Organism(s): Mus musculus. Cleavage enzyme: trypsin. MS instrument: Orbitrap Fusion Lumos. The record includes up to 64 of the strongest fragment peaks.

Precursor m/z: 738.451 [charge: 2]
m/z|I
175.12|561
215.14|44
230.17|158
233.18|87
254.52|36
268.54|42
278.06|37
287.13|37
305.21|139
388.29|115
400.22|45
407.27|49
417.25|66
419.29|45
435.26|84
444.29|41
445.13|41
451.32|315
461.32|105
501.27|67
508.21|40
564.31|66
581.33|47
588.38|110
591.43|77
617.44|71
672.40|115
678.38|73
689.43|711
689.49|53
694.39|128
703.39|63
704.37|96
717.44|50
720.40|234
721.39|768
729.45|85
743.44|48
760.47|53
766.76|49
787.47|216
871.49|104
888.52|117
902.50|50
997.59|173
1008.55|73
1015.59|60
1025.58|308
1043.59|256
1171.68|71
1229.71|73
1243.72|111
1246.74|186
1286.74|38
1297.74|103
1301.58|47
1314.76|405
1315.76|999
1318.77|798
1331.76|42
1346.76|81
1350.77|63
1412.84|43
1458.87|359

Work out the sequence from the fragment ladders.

The precursor sits at m/z 738.451 with charge 2+, so the neutral mass is 1474.887 Da.

y series, read from the C-terminus, starting from water plus a proton (19.018):
y1 451.32: +432.30 = K(+304.21)
y2 588.38: +137.06 = H
y4 787.47: +199.09 = possibly A + Q
y5 902.50: +115.03 = D
y6 1015.59: +113.09 = L/I
End of the y ladder to MH+: 460.30 = R with the terminal +304.21

b-ion series, N-terminus onward, starting at 1.007 (a proton):
b1 461.32: +460.31 = R with the terminal +304.21
b3 689.43: +228.11 = possibly D + L/I, or E + V, or M + P
b4 760.47: +71.04 = A
b5 888.52: +128.05 = Q
b6 1025.58: +137.06 = H
Step from the final b ion to the whole peptide (MH+ - H2O): 432.30 = K(+304.21)

The peptide comes out as (tmtpro)-RIDAQHK(tmtpro), calculated mass 1474.887 Da. The ladders do not distinguish L from I.

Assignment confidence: 0.99
What each peak is: 451.32 is y1 | 588.38 is y2 | 787.47 is y4 | 902.50 is y5 | 1015.59 is y6 | 461.32 is b1 | 689.43 is b3 | 760.47 is b4 | 888.52 is b5 | 1025.58 is b6 | 672.40 is b3-NH3 | 743.44 is b4-NH3 | 871.49 is b5-NH3 | 1008.55 is b6-NH3 | 997.59 is a6 | 729.45 is precursor-H2O++ | 305.21 is cleaved tag